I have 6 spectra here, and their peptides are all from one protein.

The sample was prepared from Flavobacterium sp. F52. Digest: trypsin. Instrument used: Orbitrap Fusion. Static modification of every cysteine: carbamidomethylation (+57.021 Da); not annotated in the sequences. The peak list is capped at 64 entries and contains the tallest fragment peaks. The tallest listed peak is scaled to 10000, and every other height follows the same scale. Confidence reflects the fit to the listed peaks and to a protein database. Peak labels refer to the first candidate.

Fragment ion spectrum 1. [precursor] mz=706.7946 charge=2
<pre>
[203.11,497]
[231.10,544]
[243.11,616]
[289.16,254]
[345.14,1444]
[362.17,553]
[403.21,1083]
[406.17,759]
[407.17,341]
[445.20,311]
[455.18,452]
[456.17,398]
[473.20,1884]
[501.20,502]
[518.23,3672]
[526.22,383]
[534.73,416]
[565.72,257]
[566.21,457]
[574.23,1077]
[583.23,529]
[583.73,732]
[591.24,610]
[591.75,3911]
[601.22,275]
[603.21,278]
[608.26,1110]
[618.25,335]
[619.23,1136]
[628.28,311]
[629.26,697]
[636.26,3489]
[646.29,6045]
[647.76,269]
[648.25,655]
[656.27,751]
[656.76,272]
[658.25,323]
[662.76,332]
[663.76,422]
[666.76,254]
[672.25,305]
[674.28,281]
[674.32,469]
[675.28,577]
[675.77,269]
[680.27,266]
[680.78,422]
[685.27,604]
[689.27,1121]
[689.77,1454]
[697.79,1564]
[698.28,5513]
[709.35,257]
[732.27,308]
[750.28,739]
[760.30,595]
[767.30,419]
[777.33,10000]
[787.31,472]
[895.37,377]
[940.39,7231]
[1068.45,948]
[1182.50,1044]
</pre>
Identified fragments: y(2) = 289.16 | y(3) = 403.21 | y(4) = 518.23 | y(5) = 646.29 | y(6) = 777.33 | y(7) = 940.39 | y(8) = 1068.45 | y(8)^2+ = 534.73 | y(9) = 1182.50 | y(9)^2+ = 591.75 | y(10)^2+ = 656.27 | b(2) = 231.10 | b(3) = 345.14 | b(4) = 473.20 | b(5) = 636.26 | b(6) = 767.30 | b(7) = 895.37 | y(4)-17 = 501.20 | y(5)-18 = 628.28 | y(5)-17 = 629.26 | y(6)-17 = 760.30 | y(8)-17^2+ = 526.22 | y(9)-17^2+ = 583.23 | y(10)-17^2+ = 647.76 | b(4)-18 = 455.18 | b(4)-17 = 456.17 | b(5)-18 = 618.25 | b(5)-17 = 619.23 | b(6)-17 = 750.28 | a(4) = 445.20 | a(5) = 608.26 | p-18^2+ = 697.79 | p-17^2+ = 698.28 | int. NQ = 243.11 | int. NQY = 406.17 | y(9)-17^2+ M+1 = 583.73
Candidate: TENQYMQDNNR, 0.99

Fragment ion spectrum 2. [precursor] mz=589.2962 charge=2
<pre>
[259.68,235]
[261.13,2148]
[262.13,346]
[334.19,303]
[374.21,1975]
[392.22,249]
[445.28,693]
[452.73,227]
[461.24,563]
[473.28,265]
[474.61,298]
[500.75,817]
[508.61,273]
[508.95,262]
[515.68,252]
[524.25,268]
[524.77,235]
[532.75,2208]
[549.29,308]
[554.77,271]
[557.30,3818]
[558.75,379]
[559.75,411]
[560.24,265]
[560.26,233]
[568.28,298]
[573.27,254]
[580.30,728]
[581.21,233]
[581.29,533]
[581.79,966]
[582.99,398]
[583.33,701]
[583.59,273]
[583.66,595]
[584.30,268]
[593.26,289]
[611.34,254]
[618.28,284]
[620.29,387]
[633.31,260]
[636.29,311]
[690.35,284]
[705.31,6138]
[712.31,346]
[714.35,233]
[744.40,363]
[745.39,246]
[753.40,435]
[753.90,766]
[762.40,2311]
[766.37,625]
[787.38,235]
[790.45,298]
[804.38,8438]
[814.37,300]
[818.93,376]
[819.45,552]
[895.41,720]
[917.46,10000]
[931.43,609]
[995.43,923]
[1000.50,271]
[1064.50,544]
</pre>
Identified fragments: y(6) = 705.31 | y(7) = 804.38 | y(8) = 917.46 | y(9) = 1064.50 | y(9)^2+ = 532.75 | b(2) = 261.13 | b(3) = 374.21 | b(4) = 473.28 | y(9)-64 = 1000.50 | y(9)-64^2+ = 500.75 | a(4) = 445.28 | p-64^2+ = 557.30 | p-18^2+ = 580.30
Candidate: IM[Oxidation]IVDEQTGR, 0.99

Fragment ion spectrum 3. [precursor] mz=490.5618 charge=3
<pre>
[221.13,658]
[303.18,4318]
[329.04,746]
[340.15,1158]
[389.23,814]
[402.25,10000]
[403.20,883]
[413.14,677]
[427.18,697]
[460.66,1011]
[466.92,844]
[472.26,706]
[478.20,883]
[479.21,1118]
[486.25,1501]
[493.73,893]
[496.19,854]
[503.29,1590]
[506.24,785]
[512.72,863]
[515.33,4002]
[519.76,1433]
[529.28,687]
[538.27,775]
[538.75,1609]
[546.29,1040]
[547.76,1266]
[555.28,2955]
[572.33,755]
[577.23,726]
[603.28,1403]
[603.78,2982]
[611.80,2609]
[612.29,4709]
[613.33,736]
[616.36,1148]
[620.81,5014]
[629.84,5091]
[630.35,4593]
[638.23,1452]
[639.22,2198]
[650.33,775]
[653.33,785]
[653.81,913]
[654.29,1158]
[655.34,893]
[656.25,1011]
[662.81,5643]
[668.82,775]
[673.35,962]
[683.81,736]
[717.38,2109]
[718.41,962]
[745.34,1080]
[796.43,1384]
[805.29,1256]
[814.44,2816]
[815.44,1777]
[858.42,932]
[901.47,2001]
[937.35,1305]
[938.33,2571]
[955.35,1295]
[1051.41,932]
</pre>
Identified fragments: y(2) = 303.18 | y(3) = 402.25 | y(4) = 515.33 | y(5) = 630.35 | y(6) = 717.38 | y(7) = 814.44 | y(8) = 901.47 | y(9)^2+ = 519.76 | y(10)^2+ = 555.28 | y(11)^2+ = 620.81 | b(6) = 656.25 | b(9) = 955.35 | y(5)-17 = 613.33 | y(7)-18 = 796.43 | y(10)-18^2+ = 546.29 | y(11)-18^2+ = 611.80 | y(11)-17^2+ = 612.29 | y(12)-18^2+ = 668.82 | b(6)-18 = 638.23 | b(6)-17 = 639.22 | b(9)-18 = 937.35 | b(9)-17 = 938.33 | b(10)-17 = 1051.41
Candidate: DNMAHSPSDLVQR, 0.99

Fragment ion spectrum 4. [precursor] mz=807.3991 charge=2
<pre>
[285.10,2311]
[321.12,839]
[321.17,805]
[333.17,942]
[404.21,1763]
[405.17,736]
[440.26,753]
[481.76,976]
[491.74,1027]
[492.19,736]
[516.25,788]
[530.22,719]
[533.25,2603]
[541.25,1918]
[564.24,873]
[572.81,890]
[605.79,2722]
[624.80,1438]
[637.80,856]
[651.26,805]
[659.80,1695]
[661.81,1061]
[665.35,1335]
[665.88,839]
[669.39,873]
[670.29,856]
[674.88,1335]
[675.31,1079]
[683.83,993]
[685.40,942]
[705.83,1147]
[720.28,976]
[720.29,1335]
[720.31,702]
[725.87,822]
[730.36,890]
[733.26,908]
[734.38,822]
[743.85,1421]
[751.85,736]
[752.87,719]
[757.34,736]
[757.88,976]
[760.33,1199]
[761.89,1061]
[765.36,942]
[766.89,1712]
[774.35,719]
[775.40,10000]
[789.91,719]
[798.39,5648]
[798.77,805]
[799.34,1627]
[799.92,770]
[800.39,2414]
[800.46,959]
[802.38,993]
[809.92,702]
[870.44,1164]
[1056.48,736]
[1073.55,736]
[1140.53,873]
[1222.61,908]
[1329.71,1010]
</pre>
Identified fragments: y(4) = 404.21 | y(5) = 533.25 | y(10) = 1073.55 | y(12) = 1329.71 | y(12)^2+ = 665.35 | b(2) = 285.10 | b(4) = 541.25 | b(5) = 670.29 | b(8)^2+ = 491.74 | b(10)^2+ = 605.79 | b(12)^2+ = 705.83 | b(11)-17^2+ = 661.81 | p-18^2+ = 798.39
Candidate: M[Oxidation]HKQEAQIVEEAGK, 0.99

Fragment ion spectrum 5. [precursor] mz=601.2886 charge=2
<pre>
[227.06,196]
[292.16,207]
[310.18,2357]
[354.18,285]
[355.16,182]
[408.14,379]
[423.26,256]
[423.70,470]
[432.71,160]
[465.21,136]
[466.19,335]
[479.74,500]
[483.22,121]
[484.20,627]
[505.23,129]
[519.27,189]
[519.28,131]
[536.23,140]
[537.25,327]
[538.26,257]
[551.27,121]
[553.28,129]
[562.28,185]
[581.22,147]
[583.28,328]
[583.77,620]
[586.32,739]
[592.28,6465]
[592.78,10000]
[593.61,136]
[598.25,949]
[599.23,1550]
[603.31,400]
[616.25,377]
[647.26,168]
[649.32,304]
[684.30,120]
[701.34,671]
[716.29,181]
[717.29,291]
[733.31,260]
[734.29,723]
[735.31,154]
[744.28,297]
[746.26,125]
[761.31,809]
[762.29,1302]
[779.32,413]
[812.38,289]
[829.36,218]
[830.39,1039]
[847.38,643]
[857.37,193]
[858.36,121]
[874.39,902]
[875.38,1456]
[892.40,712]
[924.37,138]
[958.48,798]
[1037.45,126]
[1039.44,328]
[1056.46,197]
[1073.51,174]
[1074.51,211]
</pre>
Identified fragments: y(2) = 310.18 | y(3) = 423.26 | y(4) = 586.32 | y(5) = 701.34 | y(6) = 830.39 | y(7) = 958.48 | y(7)^2+ = 479.74 | y(8) = 1073.51 | y(8)^2+ = 537.25 | b(5) = 616.25 | b(6) = 779.32 | b(7) = 892.40 | y(2)-18 = 292.16 | y(6)-18 = 812.38 | b(2)-17 = 227.06 | b(3)-18 = 354.18 | b(3)-17 = 355.16 | b(4)-18 = 483.22 | b(4)-17 = 484.20 | b(5)-18 = 598.25 | b(5)-17 = 599.23 | b(6)-18 = 761.31 | b(6)-17 = 762.29 | b(7)-18 = 874.39 | b(7)-17 = 875.38 | b(8)-18 = 1037.45 | p-18^2+ = 592.28 | p-17^2+ = 592.78 | int. EDY = 408.14 | int. KEDY = 536.23 | y(8) M+1 = 1074.51
Candidate: QDKEDYIYK, 0.99

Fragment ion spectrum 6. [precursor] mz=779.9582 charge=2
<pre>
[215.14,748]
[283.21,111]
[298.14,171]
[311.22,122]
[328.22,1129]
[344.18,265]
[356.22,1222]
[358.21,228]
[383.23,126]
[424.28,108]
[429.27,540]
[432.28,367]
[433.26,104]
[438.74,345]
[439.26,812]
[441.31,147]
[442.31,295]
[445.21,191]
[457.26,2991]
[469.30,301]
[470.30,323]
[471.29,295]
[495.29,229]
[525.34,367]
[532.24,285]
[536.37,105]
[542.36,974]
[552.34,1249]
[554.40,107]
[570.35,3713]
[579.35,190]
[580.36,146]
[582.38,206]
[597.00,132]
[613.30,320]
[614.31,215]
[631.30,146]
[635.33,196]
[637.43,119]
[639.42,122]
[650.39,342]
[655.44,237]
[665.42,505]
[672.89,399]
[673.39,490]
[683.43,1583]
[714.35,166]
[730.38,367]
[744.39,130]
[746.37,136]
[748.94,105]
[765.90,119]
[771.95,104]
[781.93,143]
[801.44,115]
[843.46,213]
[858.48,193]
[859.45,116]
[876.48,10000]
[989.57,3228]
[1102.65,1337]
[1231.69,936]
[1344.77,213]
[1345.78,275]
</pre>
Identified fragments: y(4) = 432.28 | y(5) = 579.35 | y(6) = 650.39 | y(8) = 876.48 | y(8)^2+ = 438.74 | y(9) = 989.57 | y(9)^2+ = 495.29 | y(10) = 1102.65 | y(11) = 1231.69 | y(12) = 1344.77 | y(12)^2+ = 672.89 | b(2) = 215.14 | b(3) = 328.22 | b(4) = 457.26 | b(5) = 570.35 | b(6) = 683.43 | y(8)-18 = 858.48 | y(8)-17 = 859.45 | b(4)-18 = 439.26 | b(5)-18 = 552.34 | b(6)-18 = 665.42 | a(4) = 429.27 | a(5) = 542.36 | a(6) = 655.44 | int. LLE = 356.22 | int. PEAF = 445.21 | int. LLEI = 469.30 | int. PEAFS = 532.24 | y(12)^2+ M+1 = 673.39 | y(12) M+1 = 1345.78
Candidate: TLLEILPEAFSVVK, 0.99

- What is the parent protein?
  Protein translocase subunit SecA (secA, A0A444W406, Flavobacterium anhuiense).

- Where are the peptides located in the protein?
  TLLEILPEAFSVVK (104-117), DNMAHSPSDLVQR (280-292), TENQYMQDNNR (398-408), IMIVDEQTGR (513-522), QDKEDYIYK (601-609), MHKQEAQIVEEAGK (663-676).

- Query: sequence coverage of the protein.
  Out of 1114 residues, 71; that is 6%.